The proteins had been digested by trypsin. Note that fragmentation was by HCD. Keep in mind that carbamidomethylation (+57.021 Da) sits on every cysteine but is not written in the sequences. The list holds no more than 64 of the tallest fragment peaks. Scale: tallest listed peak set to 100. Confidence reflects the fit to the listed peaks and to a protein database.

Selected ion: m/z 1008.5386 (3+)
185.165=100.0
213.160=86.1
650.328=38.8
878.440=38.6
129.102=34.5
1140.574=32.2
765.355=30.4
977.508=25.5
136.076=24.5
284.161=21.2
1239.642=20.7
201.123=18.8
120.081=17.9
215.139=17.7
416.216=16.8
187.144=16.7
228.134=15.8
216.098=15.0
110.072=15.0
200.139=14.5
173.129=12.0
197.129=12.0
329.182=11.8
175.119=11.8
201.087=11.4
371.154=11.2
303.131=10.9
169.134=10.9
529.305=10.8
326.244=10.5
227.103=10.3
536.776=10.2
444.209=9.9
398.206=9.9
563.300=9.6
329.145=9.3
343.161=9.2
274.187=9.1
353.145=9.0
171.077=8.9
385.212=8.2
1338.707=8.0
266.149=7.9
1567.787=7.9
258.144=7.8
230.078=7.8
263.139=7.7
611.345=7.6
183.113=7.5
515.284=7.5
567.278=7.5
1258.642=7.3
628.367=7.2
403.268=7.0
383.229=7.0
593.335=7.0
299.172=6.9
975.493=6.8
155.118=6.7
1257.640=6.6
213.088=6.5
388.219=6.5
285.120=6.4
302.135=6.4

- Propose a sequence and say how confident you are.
    VILSTNIAETSITINDVVYVIDSCKQK (firm, 99%)

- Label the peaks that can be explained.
  185.17 → a2
213.16 → b2
650.33 → y5
878.44 → y7
129.10 → y1-18
1140.57 → y9
765.36 → y6
977.51 → y8
136.08 → immonium Y
1239.64 → y10
201.12 → int(LS)
215.14 → int(IT)
416.22 → int(LSTN)
187.14 → int(IT-28)
228.13 → int(NI)
216.10 → int(TN)
200.14 → int(NI-28)
173.13 → int(LS-28)
197.13 → int(IT-18)
329.18 → int(TNI)
201.09 → int(AE)
303.13 → int(STN)
326.24 → b3
444.21 → int(TIND)
563.30 → y4
329.15 → int(NDV)
343.16 → int(IND)
1338.71 → y11
1567.79 → y13
258.14 → y2-17
230.08 → int(ND)
263.14 → int(VY)
611.35 → b6-17
183.11 → int(LS-18)
628.37 → b6
403.27 → y3
299.17 → int(NIA)
285.12 → int(STN-18)
302.14 → int(AET)

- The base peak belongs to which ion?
  m/z 185.165 is assigned as a2, that is, the first 2 residues (VI), charge 1+, minus CO.

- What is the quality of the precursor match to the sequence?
  Calc. m/z 1008.5372, error +1.4 ppm.